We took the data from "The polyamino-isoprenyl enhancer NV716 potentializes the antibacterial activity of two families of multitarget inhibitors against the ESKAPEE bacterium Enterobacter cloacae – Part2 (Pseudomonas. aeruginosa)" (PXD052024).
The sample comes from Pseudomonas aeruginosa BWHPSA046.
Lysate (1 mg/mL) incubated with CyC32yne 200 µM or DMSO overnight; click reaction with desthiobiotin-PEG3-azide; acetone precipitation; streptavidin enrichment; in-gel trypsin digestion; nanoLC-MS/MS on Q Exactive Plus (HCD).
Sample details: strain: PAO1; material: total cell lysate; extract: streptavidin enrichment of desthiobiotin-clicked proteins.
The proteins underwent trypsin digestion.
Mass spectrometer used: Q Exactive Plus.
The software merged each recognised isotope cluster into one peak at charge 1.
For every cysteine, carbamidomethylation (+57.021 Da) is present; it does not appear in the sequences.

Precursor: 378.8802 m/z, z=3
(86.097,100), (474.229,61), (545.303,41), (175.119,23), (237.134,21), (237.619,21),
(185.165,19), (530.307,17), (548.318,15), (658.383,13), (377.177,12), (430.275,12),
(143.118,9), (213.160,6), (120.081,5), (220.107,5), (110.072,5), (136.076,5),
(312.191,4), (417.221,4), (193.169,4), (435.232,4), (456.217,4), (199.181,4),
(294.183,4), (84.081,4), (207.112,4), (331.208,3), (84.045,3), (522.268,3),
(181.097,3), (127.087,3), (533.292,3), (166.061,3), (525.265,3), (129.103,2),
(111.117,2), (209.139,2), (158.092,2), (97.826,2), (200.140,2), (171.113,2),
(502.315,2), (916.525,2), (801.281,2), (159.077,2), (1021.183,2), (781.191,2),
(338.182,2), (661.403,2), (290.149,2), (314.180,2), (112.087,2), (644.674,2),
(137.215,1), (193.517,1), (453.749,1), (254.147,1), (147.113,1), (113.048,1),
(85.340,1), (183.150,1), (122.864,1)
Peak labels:
* 175.12 = y1+ +R
* 290.15 = y2+ +D
* 377.18 = y3+ +S
* 474.23 = y4+ +P
* 237.62 = y4++
* 237.13 = b2+ +VH
* 435.23 = b4+ +PT
* 548.32 = b5+ +L
* 661.40 = b6+ +I
* 331.21 = b6++
* 158.09 = y1-NH3+
* 456.22 = y4-H2O+
* 417.22 = b4-H2O+
* 530.31 = b5-H2O+
* 209.14 = a2+
* 294.18 = int PTL-H2O
* 312.19 = int PTL
* 86.10 = immonium L/I
* 110.07 = immonium H
* 112.09 = immonium R-NH3
Putative IDs:
* VHPTLIPSDR (firm)
Chemical formula: C50H83N15O15
Mass error: -0.5 ppm
Intensity explained: 62%
Backbone bonds with an ion: 7 of 9
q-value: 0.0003
Measured neutral mass: 1133.619 Da